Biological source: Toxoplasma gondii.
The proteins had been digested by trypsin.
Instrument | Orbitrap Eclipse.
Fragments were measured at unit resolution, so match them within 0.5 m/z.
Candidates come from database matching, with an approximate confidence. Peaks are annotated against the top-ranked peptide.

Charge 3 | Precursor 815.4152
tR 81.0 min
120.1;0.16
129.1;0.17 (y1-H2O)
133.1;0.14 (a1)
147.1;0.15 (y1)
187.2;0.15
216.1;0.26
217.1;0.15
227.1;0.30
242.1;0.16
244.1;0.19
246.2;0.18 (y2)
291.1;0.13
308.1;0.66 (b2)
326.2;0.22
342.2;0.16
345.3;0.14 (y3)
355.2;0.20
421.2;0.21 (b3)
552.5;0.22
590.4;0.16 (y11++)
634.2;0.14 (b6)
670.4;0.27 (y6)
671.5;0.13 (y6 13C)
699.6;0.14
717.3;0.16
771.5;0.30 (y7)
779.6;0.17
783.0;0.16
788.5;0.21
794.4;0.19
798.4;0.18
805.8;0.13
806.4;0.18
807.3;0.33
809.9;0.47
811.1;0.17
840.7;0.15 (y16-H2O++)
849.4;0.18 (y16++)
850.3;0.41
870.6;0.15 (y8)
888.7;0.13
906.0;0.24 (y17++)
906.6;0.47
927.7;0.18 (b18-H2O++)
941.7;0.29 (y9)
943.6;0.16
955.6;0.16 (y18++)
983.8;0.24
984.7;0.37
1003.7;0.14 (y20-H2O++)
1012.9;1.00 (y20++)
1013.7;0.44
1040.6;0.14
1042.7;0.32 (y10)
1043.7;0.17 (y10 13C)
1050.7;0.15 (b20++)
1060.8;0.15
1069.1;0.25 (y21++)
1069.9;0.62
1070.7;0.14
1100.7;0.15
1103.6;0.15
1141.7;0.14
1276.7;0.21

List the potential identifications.
- C(+57.02)M(+15.99)LGGVLSC(+57.02)GLTHTAVTPLDVVK (0.99)

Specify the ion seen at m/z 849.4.
The ion observed at m/z 849.4 is y16++. It represents the last 16 residues (SCGLTHTAVTPLDVVK), charge 2+.

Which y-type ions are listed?
y1, y2, y3, y6, y7, y8, y9, y10, y11, y16, y17, y18, y20 and y21.

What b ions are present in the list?
b2, b3, b6 and b20.